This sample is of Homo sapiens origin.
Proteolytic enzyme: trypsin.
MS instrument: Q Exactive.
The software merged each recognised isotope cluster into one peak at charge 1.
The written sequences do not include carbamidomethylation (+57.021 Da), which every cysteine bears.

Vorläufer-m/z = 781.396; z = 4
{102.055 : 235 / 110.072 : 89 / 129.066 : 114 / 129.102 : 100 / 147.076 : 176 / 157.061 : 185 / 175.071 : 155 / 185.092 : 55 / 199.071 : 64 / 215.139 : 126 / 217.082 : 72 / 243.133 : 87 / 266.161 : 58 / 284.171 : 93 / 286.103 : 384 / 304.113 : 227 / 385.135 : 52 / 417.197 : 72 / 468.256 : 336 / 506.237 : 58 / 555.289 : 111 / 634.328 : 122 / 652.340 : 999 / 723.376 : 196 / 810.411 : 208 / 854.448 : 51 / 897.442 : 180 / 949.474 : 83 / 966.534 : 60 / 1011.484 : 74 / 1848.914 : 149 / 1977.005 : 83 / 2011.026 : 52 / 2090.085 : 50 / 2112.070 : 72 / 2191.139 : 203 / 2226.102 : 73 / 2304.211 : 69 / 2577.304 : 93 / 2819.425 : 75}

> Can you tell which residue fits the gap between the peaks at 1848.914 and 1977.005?
The gap comes to 128.091. The residue that fits is lysine (K), residue mass 128.095.

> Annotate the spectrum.
102.055 = Imm-E, 110.072 = Imm-H, 129.102 = y1-H2O, 147.076 = a2, 157.061 = b2-H2O, 175.071 = b2, 185.092 = internal PS, 199.071 = internal SE-H2O, 215.139 = internal TI, 217.082 = internal SE, 243.133 = internal EL, 266.161 = y2-H2O, 284.171 = y2, 286.103 = b3-H2O, 304.113 = b3, 417.197 = b4, 468.256 = y4, 506.237 = y10^2, 555.289 = y5, 634.328 = y6-H2O, 652.340 = y6, 723.376 = y7, 810.411 = y8, 897.442 = y9, 949.474 = b18^2, 1011.484 = y10, 1848.914 = y18, 1977.005 = y19, 2011.026 = b19, 2090.085 = y20, 2112.070 = b20, 2191.139 = y21, 2226.102 = b21, 2304.211 = y22, 2577.304 = y25, 2819.425 = y27

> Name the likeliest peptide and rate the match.
SSELEGDTITLKPRPSADLTNSSAPSPSHK, very strong